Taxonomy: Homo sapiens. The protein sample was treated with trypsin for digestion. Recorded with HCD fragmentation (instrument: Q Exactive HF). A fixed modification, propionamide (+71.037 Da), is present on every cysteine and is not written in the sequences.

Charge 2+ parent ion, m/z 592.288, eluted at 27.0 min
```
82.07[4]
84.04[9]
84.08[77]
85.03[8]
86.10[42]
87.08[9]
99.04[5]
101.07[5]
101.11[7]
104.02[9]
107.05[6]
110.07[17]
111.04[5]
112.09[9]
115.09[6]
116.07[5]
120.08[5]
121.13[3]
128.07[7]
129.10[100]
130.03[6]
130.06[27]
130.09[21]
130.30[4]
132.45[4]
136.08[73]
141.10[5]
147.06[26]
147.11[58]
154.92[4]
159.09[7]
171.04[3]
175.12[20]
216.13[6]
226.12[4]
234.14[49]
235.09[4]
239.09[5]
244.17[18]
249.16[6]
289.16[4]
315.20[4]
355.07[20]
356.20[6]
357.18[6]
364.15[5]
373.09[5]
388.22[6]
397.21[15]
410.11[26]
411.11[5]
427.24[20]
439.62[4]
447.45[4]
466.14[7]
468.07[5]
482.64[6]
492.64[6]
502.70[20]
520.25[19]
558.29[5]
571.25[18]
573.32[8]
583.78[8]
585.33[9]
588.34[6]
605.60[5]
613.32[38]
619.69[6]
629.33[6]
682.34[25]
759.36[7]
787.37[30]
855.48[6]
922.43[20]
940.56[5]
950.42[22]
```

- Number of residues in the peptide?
  9 residues.

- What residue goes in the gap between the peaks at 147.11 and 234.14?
  The residue matching the gap of 87.03 is serine (S), residue mass 87.03.

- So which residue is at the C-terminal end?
  K = lysine.

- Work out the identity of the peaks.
  147.11 -> y1 +K, 234.14 -> y2 +S, 397.21 -> y3 +Y, 571.25 -> y4 +C, 356.20 -> b3 +RAQ, 427.24 -> b4 +A, 613.32 -> b5 +W, 787.37 -> b6 +C, 950.42 -> b7 +Y, 129.10 -> y1-H2O, 130.09 -> y1-NH3, 216.13 -> y2-H2O, 922.43 -> a7, 583.78 -> precursor-NH3++, 84.04 -> imm(Q-NH3), 84.08 -> imm(K-NH3), 101.07 -> imm(Q), 101.11 -> imm(K), 112.09 -> imm(R-NH3), 136.08 -> imm(Y), 159.09 -> imm(W)

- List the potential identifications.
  {"RAQAWCYSK": 0.99}

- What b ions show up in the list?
  b3, b4, b5, b6 and b7.

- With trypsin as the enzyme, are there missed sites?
  The chain stayed uncut after R1, which makes 1.